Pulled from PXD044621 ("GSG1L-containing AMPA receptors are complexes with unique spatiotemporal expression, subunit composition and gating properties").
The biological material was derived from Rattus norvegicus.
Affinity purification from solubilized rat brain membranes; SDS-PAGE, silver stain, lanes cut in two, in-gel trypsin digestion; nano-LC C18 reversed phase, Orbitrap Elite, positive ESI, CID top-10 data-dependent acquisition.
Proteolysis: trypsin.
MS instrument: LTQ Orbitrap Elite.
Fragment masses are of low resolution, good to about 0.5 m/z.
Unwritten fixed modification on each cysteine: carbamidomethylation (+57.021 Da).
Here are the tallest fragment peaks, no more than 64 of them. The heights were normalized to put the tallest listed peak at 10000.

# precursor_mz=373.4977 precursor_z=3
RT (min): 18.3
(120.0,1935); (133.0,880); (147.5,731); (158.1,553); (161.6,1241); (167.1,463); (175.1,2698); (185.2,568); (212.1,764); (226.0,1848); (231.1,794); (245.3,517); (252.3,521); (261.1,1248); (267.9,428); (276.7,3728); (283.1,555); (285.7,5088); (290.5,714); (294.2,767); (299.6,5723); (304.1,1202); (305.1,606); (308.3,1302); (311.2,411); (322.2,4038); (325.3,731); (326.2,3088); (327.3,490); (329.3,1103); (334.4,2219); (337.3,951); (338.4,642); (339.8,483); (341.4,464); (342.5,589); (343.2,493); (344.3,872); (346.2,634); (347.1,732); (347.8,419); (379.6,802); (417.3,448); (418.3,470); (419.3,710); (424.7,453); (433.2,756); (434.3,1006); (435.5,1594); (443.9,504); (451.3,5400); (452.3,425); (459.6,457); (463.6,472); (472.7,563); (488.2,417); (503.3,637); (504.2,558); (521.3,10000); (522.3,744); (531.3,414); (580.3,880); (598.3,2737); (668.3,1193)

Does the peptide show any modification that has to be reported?
Reportable modification: yes; formylation on the N-terminus.

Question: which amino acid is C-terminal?
Arginine, R.

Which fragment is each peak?
y1	175.1
y2	304.1
y4	521.3
y4^2	261.1
y5	668.3
b1	185.2
b2	322.2
b2^2	161.6
b3	451.3
b4	598.3
b4^2	299.6
b5^2	379.6
b7^2	472.7
y1-17	158.1
y3-18	343.2
b3-18	433.2
b3-17	434.3
b4-18	580.3
a2	294.2
immonium F	120.0
b3 13C	452.3
y4 13C	522.3

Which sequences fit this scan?
[Formyl]-RHEFCGER
Certainty: strong